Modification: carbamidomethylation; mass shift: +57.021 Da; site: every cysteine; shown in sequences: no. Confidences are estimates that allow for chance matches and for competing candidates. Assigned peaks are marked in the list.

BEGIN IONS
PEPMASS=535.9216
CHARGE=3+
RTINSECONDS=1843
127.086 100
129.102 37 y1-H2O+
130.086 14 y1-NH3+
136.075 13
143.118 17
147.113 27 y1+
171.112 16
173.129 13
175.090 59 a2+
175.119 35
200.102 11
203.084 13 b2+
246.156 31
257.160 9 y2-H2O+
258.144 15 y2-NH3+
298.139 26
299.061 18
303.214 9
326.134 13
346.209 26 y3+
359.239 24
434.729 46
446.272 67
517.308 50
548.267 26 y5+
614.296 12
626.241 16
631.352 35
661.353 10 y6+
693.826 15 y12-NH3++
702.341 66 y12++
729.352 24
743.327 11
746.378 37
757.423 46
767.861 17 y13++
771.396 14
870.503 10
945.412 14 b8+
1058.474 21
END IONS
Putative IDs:
1. AMNDRLDELSDAQK, highly likely, 90%
Mods: none; Precursor mass error: -2.2 ppm; Explained intensity: 33%

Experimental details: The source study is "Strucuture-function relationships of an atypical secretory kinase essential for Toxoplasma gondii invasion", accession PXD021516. Species sampled: Toxoplasma gondii GT1. The proteins were cleaved with trypsin. MS instrument: Q Exactive Plus.